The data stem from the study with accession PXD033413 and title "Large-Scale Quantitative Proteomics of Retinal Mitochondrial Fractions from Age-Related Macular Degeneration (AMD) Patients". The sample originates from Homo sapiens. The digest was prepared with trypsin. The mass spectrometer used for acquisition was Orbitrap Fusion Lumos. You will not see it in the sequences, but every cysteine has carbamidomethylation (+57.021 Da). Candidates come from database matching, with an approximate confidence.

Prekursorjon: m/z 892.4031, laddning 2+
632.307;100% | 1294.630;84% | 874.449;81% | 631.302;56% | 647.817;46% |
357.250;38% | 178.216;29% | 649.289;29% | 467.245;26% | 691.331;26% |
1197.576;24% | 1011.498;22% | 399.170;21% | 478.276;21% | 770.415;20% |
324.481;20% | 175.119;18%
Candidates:
- DASESPGENCQHLLAR - 0.90
Modifications: only the fixed ones
Calculated mass: 1782.7955 Da
Matched intensity: 30%
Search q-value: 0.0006
Protein match: Tetratricopeptide repeat protein 38 (TTC38, Q5R3I4)
Order not shown by the fragments: D1-E4, G7-A15
Interpreted peaks:
  1294.630 y11
  647.817 y11(2+)
  691.331 y12(2+)
  1197.576 y10
  175.119 y1